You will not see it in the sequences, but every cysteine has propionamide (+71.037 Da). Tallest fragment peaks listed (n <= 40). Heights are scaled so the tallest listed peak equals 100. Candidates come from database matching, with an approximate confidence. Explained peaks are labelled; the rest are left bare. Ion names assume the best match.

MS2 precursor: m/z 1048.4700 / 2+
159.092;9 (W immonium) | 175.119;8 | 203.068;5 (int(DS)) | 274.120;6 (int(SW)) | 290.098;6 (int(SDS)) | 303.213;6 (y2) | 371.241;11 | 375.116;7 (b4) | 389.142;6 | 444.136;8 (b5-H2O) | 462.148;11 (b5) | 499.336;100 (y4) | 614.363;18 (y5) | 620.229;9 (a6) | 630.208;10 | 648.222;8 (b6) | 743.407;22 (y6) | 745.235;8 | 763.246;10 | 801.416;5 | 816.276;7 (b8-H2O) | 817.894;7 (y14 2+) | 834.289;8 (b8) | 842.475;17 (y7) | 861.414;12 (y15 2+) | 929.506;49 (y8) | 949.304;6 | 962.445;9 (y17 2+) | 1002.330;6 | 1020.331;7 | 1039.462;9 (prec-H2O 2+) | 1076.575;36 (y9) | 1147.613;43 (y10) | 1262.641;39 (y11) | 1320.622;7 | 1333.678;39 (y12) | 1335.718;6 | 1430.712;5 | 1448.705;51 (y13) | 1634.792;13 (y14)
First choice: GDSDSWDADAFSVEDPVRK, probability 99%
Modifications: none; Formula: C89H130N24O35; Monoisotopic mass: 2094.9130 Da; Precursor mass error: +5.9 ppm; Share of listed intensity explained: 85%; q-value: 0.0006; Organism: Homo sapiens; Precursor neutral mass: 2094.925 Da; Cleavage: one end was not made by the enzyme

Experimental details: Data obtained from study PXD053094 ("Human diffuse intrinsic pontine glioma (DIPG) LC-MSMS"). The material is from Homo sapiens. Experimental condition: material: anti-Flag immunoprecipitate from whole-cell lysate; extract: Flag affinity pull-down, SDS-PAGE gel bands. For digestion, trypsin was used. Tandem mass spectra were obtained on Q Exactive HF by means of HCD fragmentation.